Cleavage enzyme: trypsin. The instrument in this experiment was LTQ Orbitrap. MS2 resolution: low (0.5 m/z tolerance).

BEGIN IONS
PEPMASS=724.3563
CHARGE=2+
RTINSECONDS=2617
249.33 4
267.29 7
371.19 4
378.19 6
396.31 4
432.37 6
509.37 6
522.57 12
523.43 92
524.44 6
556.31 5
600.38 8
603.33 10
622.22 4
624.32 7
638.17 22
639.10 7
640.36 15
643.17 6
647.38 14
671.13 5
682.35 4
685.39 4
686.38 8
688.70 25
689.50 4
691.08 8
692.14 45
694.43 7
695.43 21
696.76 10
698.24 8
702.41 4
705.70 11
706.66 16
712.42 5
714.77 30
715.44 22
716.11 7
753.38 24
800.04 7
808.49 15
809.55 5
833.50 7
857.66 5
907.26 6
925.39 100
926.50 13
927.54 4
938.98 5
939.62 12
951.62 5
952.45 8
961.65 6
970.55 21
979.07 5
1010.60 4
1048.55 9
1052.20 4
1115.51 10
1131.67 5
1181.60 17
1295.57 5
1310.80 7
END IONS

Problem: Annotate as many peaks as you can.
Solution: b8 925.39, y4 523.43, b6 753.38, prec-H2O++ 715.44, y6 695.43, y10 1181.60, b5 640.36, y7 808.49, b8 M+1 926.50, y8 939.62, y11 1310.80, b2 267.29, b4 509.37, b3-H2O 378.19, y4 M+1 524.44, y7 M+1 809.55, b11 1295.57, b5-H2O 622.22

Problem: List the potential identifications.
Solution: HEELMLGDPC[Carbamidomethyl]LK[Label:13C(6)]
ID confidence: 99%

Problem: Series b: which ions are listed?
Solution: b2, b4, b5, b6, b8 and b11.

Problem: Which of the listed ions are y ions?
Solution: y4, y6, y7, y8, y10 and y11.

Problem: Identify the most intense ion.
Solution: The peak at m/z 925.39 is assigned to b8, which represents the first 8 residues (HEELMLGD), charge 1+.

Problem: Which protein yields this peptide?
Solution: Bifunctional glutamate/proline--tRNA ligase (Eprs1, Q8CGC7), residues 651 to 662.